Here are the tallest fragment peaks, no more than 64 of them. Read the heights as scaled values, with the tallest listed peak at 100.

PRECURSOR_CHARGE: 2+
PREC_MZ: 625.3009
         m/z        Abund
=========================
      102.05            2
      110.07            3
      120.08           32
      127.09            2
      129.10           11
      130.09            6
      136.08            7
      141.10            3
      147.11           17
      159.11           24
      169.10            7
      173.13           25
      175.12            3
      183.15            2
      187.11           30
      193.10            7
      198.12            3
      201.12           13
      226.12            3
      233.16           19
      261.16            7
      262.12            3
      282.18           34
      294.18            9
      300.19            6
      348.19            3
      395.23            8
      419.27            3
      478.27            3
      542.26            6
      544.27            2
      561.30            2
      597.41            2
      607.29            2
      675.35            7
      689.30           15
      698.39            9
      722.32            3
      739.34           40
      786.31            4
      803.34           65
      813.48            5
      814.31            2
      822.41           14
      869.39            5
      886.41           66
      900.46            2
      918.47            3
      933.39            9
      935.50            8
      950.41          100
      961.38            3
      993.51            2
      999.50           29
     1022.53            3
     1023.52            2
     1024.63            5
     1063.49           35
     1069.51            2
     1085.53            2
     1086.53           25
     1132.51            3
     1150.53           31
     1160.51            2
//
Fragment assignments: 147.11: y1+, 294.18: y2+, 395.23: y3+, 542.26: y4+, 689.30: y5+, 803.34: y6+, 950.41: y7+, 1063.49: y8+, 1150.53: y9+, 187.11: b2+, 300.19: b3+, 561.30: b5+, 129.10: y1-H2O+, 130.09: y1-NH3+, 478.27: y4-CH4SO+, 739.34: y6-CH4SO+, 786.31: y6-NH3+, 886.41: y7-CH4SO+, 933.39: y7-NH3+, 999.50: y8-CH4SO+, 1086.53: y9-CH4SO+, 1132.51: y9-H2O+, 169.10: b2-H2O+, 282.18: b3-H2O+, 544.27: b5-NH3+, 159.11: a2+, 173.13: SL-CO internal, 201.12: SL internal, 233.16: LF-CO internal, 261.16: LF internal, 262.12: FN internal, 348.19: SLF internal, 120.08: imm(F)
Assignment: VSLFNM[Oxidation]M[Oxidation]TFK
Chance of being right: 0.99
Chemical formula: C56H88N12O16S2
Calculated monoisotopic mass: 1248.5883 Da
Error: -0.8 ppm
Observed mass: 1248.587 Da
Order not shown by the fragments: none

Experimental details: Sample organism: Nicotiana benthamiana. The enzyme used for digestion was trypsin. Fragments with a clear isotope pattern were recalculated as singly charged ions.